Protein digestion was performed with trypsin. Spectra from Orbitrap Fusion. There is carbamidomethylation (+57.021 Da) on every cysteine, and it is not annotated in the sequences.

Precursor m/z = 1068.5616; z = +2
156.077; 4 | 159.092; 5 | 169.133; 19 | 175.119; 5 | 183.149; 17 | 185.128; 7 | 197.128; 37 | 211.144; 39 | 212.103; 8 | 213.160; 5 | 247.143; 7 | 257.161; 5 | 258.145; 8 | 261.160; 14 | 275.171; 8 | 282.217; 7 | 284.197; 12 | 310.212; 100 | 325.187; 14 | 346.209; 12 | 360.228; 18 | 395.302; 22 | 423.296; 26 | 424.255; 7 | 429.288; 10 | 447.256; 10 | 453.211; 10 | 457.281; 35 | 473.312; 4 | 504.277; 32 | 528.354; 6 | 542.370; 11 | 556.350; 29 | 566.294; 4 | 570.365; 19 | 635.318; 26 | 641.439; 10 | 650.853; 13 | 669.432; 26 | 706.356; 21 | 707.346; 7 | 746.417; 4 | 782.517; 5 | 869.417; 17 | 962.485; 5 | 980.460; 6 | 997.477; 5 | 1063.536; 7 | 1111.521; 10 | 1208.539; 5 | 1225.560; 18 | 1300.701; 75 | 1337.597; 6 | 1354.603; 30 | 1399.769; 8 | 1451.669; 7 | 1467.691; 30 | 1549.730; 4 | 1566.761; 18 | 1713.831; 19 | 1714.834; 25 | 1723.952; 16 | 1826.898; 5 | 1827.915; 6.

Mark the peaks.
275.171 is y2 +QK; 346.209 is y3 +A; 447.256 is y4 +T; 504.277 is y5 +G; 635.318 is y6 +M; 706.356 is y7 +A; 869.417 is y8 +Y; 997.477 is y9 +Q; 1111.521 is y10 +N; 1225.560 is y11 +N; 1354.603 is y12 +E; 1467.691 is y13 +I; 1566.761 is y14 +V; 1713.831 is y15 +F; 1826.898 is y16 +I; 211.144 is b2 +LP; 310.212 is b3 +V; 423.296 is b4 +I; 570.365 is b5 +F; 669.432 is b6 +V; 782.517 is b7 +I; 257.161 is y2-H2O; 258.145 is y2-NH3; 1208.539 is y11-NH3; 1549.730 is y14-NH3; 183.149 is a2; 282.217 is a3; 395.302 is a4; 542.370 is a5; 641.439 is a6; 169.133 is int. PV-CO; 197.128 is int. PV; 213.160 is int. VI; 247.143 is int. FV; 261.160 is int. IF; 360.228 is int. VIF; 457.281 is int. PVIF; 473.312 is int. IFVI; 556.350 is int. PVIFV; 1714.834 is y15 iso1; 1827.915 is y16 iso1

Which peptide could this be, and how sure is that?
LPVIFVIENNQYAMGTAQK
Conf.: near certain, 99%

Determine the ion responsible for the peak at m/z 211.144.
It is b2 at m/z 211.144: the first 2 residues (LP), charge 1+.

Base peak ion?
That's b3 at m/z 310.212, in other words the first 3 residues (LPV), charge 1+.

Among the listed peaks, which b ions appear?
b2, b3, b4, b5, b6 and b7.

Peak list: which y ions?
y2, y3, y4, y5, y6, y7, y8, y9, y10, y11, y12, y13, y14, y15 and y16.